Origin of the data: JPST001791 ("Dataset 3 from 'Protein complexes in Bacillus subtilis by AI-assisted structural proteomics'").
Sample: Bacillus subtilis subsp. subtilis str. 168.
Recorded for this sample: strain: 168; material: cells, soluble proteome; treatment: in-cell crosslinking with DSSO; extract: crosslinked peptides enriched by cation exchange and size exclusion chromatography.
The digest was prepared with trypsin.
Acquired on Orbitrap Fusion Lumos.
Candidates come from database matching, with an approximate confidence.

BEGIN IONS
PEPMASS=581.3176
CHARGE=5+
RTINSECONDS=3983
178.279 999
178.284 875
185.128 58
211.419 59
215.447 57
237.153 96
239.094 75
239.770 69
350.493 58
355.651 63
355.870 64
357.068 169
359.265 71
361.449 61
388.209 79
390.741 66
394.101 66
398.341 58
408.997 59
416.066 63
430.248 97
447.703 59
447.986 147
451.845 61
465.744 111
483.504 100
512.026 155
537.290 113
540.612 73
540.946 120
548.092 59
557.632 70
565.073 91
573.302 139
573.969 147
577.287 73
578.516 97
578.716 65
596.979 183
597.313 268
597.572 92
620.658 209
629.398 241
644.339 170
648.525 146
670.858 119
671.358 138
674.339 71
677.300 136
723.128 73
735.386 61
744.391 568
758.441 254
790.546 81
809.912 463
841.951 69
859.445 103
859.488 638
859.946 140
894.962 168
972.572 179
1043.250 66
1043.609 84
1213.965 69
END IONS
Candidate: HHIIPDRIEAGTFMVAAAITEGNVLVK
Posterior probability: 90%
Modifications: none
Theoretical neutral mass: 2901.5535 Da
Precursor mass error: -0.6 ppm
Share of listed intensity explained: 45%
Protein's organism: Bacillus subtilis
Measured neutral mass: 2901.552 Da
Ion assignments:
  359.27 y3
  388.21 b3
  430.25 y8++
  573.30 b15+++
  596.98 b16+++
  597.31 b16+++ 13C
  620.66 b17+++
  629.40 y6
  644.34 b18+++
  670.86 b12++
  671.36 b12++ 13C
  735.39 b13-H2O++
  744.39 b13++
  758.44 y7
  809.91 b14++
  859.45 b15++
  859.49 y8
  859.95 b15++ 13C
  894.96 b16++
  972.57 y9
  1043.61 y10